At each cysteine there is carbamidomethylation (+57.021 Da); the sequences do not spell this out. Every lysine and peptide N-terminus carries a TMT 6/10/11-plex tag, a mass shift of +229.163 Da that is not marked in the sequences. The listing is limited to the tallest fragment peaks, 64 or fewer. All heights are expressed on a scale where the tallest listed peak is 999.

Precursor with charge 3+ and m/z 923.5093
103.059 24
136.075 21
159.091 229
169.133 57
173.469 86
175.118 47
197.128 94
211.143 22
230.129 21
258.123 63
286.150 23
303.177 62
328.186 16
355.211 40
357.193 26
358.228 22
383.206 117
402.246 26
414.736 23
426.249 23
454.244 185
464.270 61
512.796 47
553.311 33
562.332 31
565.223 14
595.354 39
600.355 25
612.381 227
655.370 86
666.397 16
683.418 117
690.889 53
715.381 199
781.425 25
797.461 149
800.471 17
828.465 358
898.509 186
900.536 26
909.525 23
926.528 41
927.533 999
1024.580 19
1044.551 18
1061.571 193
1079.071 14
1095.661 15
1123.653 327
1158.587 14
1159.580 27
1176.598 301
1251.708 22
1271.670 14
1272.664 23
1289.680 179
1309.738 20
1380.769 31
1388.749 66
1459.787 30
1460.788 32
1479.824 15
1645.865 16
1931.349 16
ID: QLEDLVPVWAVLDYTNAPLVQR
Confidence: almost certain, 99%
Close rivals: -
Modifications: only the fixed ones
Chemical formula: C125[13C]4H203N30[15N]O36
Precursor error: -1.8 ppm
Explained intensity: 88%
Bonds covered: 19 of 21
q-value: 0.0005
Source protein: Acetolactate synthase small subunit-like protein (CTHT_0008710, G0S046)
Precursor neutral mass: 2767.506 Da
Order not fixed by the main ion series: L2-E3, P18-L19
Fragment ions: Imm-Y = 136.08 | Imm-W = 159.09 | int VP-CO = 169.13 | y1 = 175.12 | int VP = 197.13 | int PL = 211.14 | int WA-CO = 230.13 | int WA = 258.12 | y2-NH3 = 286.15 | y2 = 303.18 | int DLV = 328.19 | int VWA = 357.19 | b1 = 358.23 | int PVW = 383.21 | y3 = 402.25 | int PVWA = 454.24 | int PVWAV = 553.31 | y5-NH3 = 595.35 | b3 = 600.36 | y5 = 612.38 | y6-NH3 = 666.40 | y6 = 683.42 | b4 = 715.38 | y7 = 797.46 | a5 = 800.47 | b5 = 828.47 | y8 = 898.51 | b6-H2O = 909.53 | b6 = 927.53 | b7 = 1024.58 | y9-NH3 = 1044.55 | y9 = 1061.57 | a8 = 1095.66 | b8 = 1123.65 | y10-H2O = 1158.59 | y10-NH3 = 1159.58 | y10 = 1176.60 | y11-H2O = 1271.67 | y11-NH3 = 1272.66 | y11 = 1289.68 | b9 = 1309.74 | b10 = 1380.77 | y12 = 1388.75 | y13 = 1459.79 | y13 isotope = 1460.79 | b11 = 1479.82 | y14 = 1645.87

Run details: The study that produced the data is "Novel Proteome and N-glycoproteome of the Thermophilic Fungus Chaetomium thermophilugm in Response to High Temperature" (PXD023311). Organism: Thermochaetoides thermophila. Recorded for this sample: strain: CGMCC 3.17990; material: mycelium; medium: CCM medium; time: 3 days growth; temperature: 30, 50 and 55 °C mixed in one TMT set; fraction: 16. Proteolytic enzyme: trypsin. Instrument = Q Exactive Plus; fragmentation = HCD.